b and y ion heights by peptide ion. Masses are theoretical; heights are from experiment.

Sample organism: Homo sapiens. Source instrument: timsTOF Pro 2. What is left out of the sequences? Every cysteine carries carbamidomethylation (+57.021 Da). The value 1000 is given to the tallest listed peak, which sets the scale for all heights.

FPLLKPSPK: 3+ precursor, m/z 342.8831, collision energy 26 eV
244.17 <1000> [y2]
428.25 <694> [y4]
440.29 <62> [y8++]
556.35 <431> [y5]
669.43 <549> [y6]

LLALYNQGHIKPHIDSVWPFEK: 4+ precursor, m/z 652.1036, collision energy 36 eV
276.16 <411> [y2]
298.21 <232> [b3]
411.30 <571> [b4]
423.22 <696> [y3]
520.28 <554> [y4]
574.36 <458> [b5]
626.36 <447> [b11++]
629.32 <696> [y10++]
677.84 <1000> [y11++]
688.40 <220> [b6]
706.36 <851> [y5]
741.89 <488> [y12++]
743.42 <792> [b13++]
798.43 <393> [y13++]
805.42 <476> [y6]
866.96 <530> [y14++]
892.46 <428> [y7]
895.47 <756> [y15++]
959.50 <744> [y16++]
1007.48 <190> [y8]
1010.54 <732> [b9]
1016.52 <393> [y17++]
1043.57 <345> [b18++]
1098.06 <708> [y18++]
1120.57 <470> [y9]
1154.60 <607> [y19++]
1354.68 <476> [y11]
1482.77 <440> [y12]

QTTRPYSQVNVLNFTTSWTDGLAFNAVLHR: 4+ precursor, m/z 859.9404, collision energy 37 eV
230.11 <446> [b2]
524.33 <367> [y4]
588.29 <1000> [b10++]
595.37 <458> [y5]
637.83 <988> [b11++]
709.41 <313> [y6]
747.38 <331> [b6]
751.39 <247> [b13++]
824.93 <301> [b14++]
834.41 <247> [b7]
844.43 <560> [y15++]
875.45 <639> [b15++]
894.96 <500> [y16++]
962.47 <548> [b8]
968.49 <536> [y17++]
969.49 <404> [b17++]
1025.51 <422> [y18++]
1040.60 <301> [y9]
1082.05 <825> [y19++]
1212.65 <410> [y11]

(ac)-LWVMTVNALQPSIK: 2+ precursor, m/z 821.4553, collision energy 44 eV
441.25 <1000> [b3]
572.34 <823> [y5]
685.42 <508> [y6]
756.46 <879> [y7]
772.41 <508> [b6]
957.49 <726> [b8]
1070.57 <492> [b9]
1070.62 <742> [y10]

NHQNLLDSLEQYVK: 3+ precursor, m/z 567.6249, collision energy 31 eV
123.59 <61> [y2++]
252.11 <422> [b2]
380.17 <755> [b3]
494.21 <1000> [b4]
537.30 <490> [y4]
607.29 <775> [b5]
661.35 <619> [y11++]
666.35 <605> [y5]
779.43 <789> [y6]
835.41 <313> [b7]
866.46 <326> [y7]
922.44 <292> [b8]
981.49 <708> [y8]
1035.52 <320> [b9]
1094.57 <592> [y9]

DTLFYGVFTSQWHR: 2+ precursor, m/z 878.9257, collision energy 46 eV
330.17 <1000> [b3]
477.23 <287> [b4]
498.26 <134> [y3]
626.32 <188> [y4]
640.30 <233> [b5]
697.32 <325> [b6]
713.35 <245> [y5]
796.39 <361> [b7]
814.40 <496> [y6]
943.46 <146> [b8]
961.46 <388> [y7]
1060.53 <194> [y8]
1117.55 <836> [y9]
1280.62 <167> [y10]
1427.69 <233> [y11]
1445.67 <143> [b12]